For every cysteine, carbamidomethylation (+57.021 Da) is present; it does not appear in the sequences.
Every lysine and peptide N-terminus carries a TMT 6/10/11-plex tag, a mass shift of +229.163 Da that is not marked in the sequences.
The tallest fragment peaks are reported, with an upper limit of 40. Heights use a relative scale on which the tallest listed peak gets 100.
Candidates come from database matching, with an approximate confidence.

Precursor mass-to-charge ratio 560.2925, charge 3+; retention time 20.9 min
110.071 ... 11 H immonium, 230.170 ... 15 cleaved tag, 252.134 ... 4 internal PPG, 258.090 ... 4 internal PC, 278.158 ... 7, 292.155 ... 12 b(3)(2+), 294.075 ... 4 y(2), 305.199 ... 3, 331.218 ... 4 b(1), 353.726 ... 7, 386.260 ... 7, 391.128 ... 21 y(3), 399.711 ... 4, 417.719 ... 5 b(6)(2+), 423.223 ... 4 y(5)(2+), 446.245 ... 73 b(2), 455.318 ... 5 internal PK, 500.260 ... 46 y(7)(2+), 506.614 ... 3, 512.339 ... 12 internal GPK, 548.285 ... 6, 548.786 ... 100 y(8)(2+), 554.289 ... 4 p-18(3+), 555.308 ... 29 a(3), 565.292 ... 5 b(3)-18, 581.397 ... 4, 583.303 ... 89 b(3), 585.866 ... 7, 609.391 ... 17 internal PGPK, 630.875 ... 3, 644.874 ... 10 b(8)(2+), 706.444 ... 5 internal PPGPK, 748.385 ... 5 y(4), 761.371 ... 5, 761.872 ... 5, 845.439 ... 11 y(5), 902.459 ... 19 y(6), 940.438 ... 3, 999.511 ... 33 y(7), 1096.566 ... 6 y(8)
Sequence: TDHPPGPKPCD
Assignment confidence: 0.99
Mods: only the fixed ones
Chemical formula: C67[13C]8H117N17[15N]2O22S
Error: +0.4 ppm
Backbone bonds with an ion: 9 of 10
Observed mass: 1677.856 Da
Order not shown by the fragments: C10-D11

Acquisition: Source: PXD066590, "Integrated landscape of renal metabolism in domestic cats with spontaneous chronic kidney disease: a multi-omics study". Sample source (organism): Felis catus. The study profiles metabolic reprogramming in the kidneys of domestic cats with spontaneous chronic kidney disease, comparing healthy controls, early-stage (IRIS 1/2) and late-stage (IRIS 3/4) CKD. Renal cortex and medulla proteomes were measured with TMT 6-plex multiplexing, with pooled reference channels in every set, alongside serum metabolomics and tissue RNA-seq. Recorded for this sample: material: kidney medulla. The proteins were cleaved with trypsin. For these measurements the instrument was Orbitrap Fusion Lumos.